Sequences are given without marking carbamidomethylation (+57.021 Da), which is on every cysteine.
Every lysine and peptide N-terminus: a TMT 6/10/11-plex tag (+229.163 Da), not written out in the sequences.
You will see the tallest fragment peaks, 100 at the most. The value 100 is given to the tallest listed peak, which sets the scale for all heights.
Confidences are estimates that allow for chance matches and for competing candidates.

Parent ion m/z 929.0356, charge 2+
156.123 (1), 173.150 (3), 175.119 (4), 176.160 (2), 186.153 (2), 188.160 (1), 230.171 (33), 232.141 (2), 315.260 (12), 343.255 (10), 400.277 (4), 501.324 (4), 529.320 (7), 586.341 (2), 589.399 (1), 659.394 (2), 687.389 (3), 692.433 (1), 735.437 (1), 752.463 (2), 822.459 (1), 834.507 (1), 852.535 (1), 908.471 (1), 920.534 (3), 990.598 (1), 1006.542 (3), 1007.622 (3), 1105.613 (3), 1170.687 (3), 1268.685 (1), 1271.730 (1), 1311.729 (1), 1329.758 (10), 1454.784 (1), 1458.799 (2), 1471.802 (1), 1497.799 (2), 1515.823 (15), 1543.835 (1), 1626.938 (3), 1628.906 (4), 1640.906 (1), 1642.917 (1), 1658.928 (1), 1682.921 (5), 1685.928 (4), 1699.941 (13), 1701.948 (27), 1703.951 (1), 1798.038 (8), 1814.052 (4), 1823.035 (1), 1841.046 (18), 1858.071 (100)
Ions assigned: {"175.119": "y1", "232.141": "y2", "589.399": "y3", "752.463": "y4", "1007.622": "y7", "1170.687": "y8", "1271.730": "y9", "343.255": "b1", "400.277": "b2", "529.320": "b3", "586.341": "b4", "687.389": "b5", "1006.542": "b8", "1105.613": "b9", "1268.685": "b10", "735.437": "y4-NH3", "834.507": "y5-NH3", "990.598": "y7-NH3", "1311.729": "y10-NH3", "1497.799": "y12-NH3", "315.260": "a1", "501.324": "a3", "659.394": "a5", "230.171": "intact tag"}
Best candidate: IGEGTYGVVYKGR (prob. 0.99)
Elemental formula: C79[13C]8H139N19[15N]2O23 | Theoretical neutral mass: 1856.0562 Da | Precursor mass error: +0.3 ppm | Intensity explained: 31% | Backbone bonds with an ion: 11 of 12 | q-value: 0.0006 | Protein: Cyclin-dependent kinase 1 (CDK1, P06493) | Protein's organism: Homo sapiens | Residues the ladder does not order: G7-V8

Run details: This sample is of Homo sapiens origin. Experimental condition: strain: iPSC line with NKX2-1 GFP and SFTPC tdTomato reporters; material: iPSC-derived alveolar epithelial type 2 cells; genotype: doxycycline-inducible KRAS G12D in AAVS1; extract: whole proteome; tmt mix: doxycycline vs vehicle. Cleavage enzyme: trypsin. Instrument = Q Exactive HF-X. The peak lists were processed by MaxQuant, which moves fragments of known charge to their 1+ m/z.